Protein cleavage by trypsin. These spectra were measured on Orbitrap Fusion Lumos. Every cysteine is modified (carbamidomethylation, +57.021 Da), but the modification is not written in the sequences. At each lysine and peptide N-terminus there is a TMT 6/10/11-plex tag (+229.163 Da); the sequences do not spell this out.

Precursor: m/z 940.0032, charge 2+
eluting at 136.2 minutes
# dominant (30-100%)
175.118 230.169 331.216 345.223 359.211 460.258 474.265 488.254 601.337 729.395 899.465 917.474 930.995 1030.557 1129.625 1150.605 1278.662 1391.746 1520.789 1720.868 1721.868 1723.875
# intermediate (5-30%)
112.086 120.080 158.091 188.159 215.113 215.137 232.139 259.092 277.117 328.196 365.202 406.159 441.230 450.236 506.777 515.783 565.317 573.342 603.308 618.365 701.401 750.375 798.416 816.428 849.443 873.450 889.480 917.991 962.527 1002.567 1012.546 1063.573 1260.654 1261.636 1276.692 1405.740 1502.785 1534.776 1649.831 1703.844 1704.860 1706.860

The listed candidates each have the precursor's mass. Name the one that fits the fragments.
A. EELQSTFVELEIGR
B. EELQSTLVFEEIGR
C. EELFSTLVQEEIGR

B: EELQSTLVFEEIGR.

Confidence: 99%
Fragment assignments: 112.086: R-NH3 immonium, 120.080: F immonium, 158.091: y1-NH3, 175.118: y1, 215.113: y2-NH3, 215.137: internal TL, 230.169: tag ion, 232.139: y2, 259.092: internal EE, 277.117: internal FE, 328.196: y3-NH3, 331.216: a1, 345.223: y3, 359.211: b1, 406.159: internal FEE, 460.258: a2, 474.265: y4, 488.254: b2, 573.342: a3, 601.337: b3, 603.308: y5, 701.401: a4, 729.395: b4, 750.375: y6, 798.416: b5-H2O, 816.428: b5, 849.443: y7, 889.480: a6, 899.465: b6-H2O, 917.474: b6, 930.995: precursor-H2O++, 962.527: y8, 1002.567: a7, 1012.546: b7-H2O, 1030.557: b7, 1063.573: y9, 1129.625: b8, 1150.605: y10, 1260.654: y11-H2O, 1261.636: y11-NH3, 1276.692: b9, 1278.662: y11, 1391.746: y12, 1405.740: b10, 1502.785: y13-H2O, 1520.789: y13, 1534.776: b11